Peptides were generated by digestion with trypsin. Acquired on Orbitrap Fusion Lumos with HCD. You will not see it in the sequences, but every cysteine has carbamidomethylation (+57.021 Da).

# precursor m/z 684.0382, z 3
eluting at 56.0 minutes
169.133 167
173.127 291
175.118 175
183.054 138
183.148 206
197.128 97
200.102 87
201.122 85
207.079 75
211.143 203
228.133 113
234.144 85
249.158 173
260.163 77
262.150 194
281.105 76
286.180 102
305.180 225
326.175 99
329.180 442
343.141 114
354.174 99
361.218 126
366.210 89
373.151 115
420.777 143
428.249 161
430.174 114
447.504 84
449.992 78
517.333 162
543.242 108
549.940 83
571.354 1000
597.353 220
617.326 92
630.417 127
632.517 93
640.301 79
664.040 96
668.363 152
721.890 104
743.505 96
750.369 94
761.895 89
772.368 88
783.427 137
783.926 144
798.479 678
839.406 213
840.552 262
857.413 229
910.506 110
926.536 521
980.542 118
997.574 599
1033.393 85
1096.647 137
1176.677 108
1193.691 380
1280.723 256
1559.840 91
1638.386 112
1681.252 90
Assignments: 175.118 y1 | 262.150 y2 | 361.218 y3 | 571.354 y5 | 286.180 y5 2+ | 798.479 y7 | 926.536 y8 | 997.574 y9 | 1096.647 y10 | 1193.691 y11 | 597.353 y11 2+ | 1280.723 y12 | 783.427 y15 2+ | 201.122 b2 | 329.180 b3 | 428.249 b4 | 857.413 b9 | 668.363 y6-NH3 | 980.542 y9-NH3 | 1176.677 y11-NH3 | 839.406 b9-H2O | 173.127 a2 | 169.133 PV-CO internal | 183.148 PL-CO internal | 197.128 PV internal | 200.102 AQ internal | 211.143 PL internal | 228.133 QV internal | 343.141 GPGM internal | 373.151 PGMS internal | 783.926 y15 2+ isotope
Possible sequences:
1. SLQVGPGMSPVAQINPLVSR, probability 99%
Modified residues: none; Formula: C89H152N26O27S; Mass error: -5.5 ppm; Intensity explained: 68%; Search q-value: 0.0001; Observed mass: 2049.093 Da; Residues the ladder does not order: S1-L2, P6-M8, I14-N15, P16-L17